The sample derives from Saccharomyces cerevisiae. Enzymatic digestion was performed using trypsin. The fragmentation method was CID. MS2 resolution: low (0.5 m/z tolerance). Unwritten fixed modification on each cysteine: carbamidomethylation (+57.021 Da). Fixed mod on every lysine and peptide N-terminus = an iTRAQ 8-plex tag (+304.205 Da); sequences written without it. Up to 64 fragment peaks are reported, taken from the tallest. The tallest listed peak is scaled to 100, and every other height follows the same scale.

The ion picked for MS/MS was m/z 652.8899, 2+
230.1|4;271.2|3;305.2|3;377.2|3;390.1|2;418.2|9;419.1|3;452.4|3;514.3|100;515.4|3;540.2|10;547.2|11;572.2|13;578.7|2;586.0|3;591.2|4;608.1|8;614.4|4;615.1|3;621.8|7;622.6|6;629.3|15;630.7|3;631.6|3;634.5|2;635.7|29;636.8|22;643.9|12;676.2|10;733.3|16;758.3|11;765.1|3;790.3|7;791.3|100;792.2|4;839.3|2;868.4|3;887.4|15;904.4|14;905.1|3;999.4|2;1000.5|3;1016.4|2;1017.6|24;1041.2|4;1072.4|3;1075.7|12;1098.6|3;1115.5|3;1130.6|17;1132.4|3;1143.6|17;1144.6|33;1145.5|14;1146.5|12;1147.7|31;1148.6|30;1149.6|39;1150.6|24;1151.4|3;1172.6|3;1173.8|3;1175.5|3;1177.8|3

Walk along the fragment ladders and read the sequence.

Since the precursor at m/z 652.8899 has charge 2+, its neutral mass is 1303.765 Da.

y series, read from the C-terminus, beginning at water plus a proton (19.018):
y? 514.3: +495.3 = residues left unassigned
y? 629.3: +115.0 = D
y? 758.3: +129.0 = E
y? 887.4: +129.1 = E
Going from the last y ion to the whole peptide (MH+): 417.4 = L/I with the terminal +304.21

b ions: N-terminus first, starting mass one proton (1.007):
b1 418.2: +417.2 = L/I with the terminal +304.21
b2 547.2: +129.0 = E
b3 676.2: +129.0 = E
b4 791.3: +115.1 = D
b5 904.4: +113.1 = L/I
b6 1017.6: +113.2 = L/I
b7 1130.6: +113.0 = L/I
Gap from the last b ion to MH+ - H2O: 156.2 = R

The peptide in the match is IEEDLLLR, at 1303.765 Da by calculation. Telling L from I takes more than these masses.

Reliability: almost certain, 99%
Matched peaks: y4 = 514.3 | y5 = 629.3 | y6 = 758.3 | y7 = 887.4 | b1 = 418.2 | b2 = 547.2 | b3 = 676.2 | b4 = 791.3 | b5 = 904.4 | b6 = 1017.6 | b7 = 1130.6 | y2-NH3 = 271.2 | b6-H2O = 999.4 | prec-H2O^2 = 643.9 | b1 isotope = 419.1 | y4 isotope = 515.4 | b4 isotope = 792.2